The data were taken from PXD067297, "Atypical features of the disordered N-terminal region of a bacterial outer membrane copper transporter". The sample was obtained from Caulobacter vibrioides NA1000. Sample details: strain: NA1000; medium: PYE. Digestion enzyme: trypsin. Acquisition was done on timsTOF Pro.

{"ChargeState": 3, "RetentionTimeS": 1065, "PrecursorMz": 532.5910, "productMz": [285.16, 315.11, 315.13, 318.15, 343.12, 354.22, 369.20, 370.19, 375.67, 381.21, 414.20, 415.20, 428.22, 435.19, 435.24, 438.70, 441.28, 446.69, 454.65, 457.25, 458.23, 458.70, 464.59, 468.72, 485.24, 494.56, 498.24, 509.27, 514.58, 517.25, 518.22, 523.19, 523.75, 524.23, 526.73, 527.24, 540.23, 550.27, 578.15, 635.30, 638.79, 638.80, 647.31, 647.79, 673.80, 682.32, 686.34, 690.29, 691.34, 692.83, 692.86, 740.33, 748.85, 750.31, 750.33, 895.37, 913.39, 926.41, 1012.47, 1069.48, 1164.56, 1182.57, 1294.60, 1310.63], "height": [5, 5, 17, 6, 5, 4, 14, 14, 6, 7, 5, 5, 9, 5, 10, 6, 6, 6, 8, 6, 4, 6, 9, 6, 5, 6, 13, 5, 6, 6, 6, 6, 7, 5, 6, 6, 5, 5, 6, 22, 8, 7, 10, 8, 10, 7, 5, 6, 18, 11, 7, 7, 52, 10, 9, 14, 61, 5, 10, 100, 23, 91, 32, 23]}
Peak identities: 369.20 = y3 +HGR, 498.24 = y4 +E, 635.30 = y5 +H, 318.15 = y5++, 750.33 = y6 +D, 375.67 = y6++, 913.39 = y7 +Y, 1012.47 = y8 +V, 1069.48 = y9 +G, 1182.57 = y10 +I, 1310.63 = y11 +Q, 691.34 = y12++ +A, 748.85 = y13++ +D, 414.20 = b4, 895.37 = y7-H2O, 526.73 = y9-NH3++, 1164.56 = y10-H2O, 647.31 = y11-NH3++, 682.32 = y12-H2O++, 740.33 = y13-NH3++, 509.27 = b5-H2O, 673.80 = b12-H2O++, 315.13 = int. DAQ, 428.22 = int. DAQI, 435.19 = int. GVYD
Plausible peptides:
1) VDAQIGVYDHEHGR (prob. 0.99)
Mods: none | Matched intensity: 66% | Cleavages seen: 11 of 13 | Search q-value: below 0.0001 | Protein match: 7,8-dihydroneopterin aldolase (CCNA_00421, A0A0H3C4M3) | Location: 30-43 | Measured neutral mass: 1594.751 Da